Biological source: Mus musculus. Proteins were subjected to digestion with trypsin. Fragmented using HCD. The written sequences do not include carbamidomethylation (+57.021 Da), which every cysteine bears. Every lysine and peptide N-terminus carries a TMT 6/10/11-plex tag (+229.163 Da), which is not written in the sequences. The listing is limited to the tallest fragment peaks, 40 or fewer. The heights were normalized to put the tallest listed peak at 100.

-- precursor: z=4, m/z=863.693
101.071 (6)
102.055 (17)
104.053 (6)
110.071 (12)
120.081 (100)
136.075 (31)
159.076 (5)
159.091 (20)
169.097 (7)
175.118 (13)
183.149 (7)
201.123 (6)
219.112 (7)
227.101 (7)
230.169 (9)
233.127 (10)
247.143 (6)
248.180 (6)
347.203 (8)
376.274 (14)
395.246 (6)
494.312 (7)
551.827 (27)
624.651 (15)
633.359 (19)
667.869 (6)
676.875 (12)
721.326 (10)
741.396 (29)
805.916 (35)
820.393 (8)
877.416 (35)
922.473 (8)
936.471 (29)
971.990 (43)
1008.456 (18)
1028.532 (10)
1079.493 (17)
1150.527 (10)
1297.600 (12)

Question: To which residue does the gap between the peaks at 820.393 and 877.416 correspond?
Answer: A gap of 57.023 fits glycine (G), residue mass 57.021.

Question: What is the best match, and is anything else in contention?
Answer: SKDVVDYSEENFAIVFAAMGVNMETAR
P(correct): 90%

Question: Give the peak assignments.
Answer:
102.055  imm(E)
104.053  imm(M)
120.081  imm(F)
136.075  imm(Y)
175.118  y1
219.112  int FA
230.169  tag ion
247.143  int VF
347.203  y3
395.246  b3^2+
494.312  b5^2+
551.827  b6^2+
633.359  b7^2+
667.869  b8-H2O^2+
676.875  b8^2+
721.326  y6
741.396  b9^2+
805.916  b10^2+
820.393  y7
877.416  y8
936.471  b12^2+
971.990  b13^2+
1008.456  y9
1028.532  b14^2+
1079.493  y10
1150.527  y11
1297.600  y12

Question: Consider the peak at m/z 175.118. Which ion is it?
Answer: The peak at m/z 175.118 comes from y1, that is, the last residue (R), charge 1+.

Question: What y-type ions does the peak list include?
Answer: y1, y3, y6, y7, y8, y9, y10, y11 and y12.

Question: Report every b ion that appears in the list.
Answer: b3, b5, b6, b7, b8, b9, b10, b12, b13 and b14.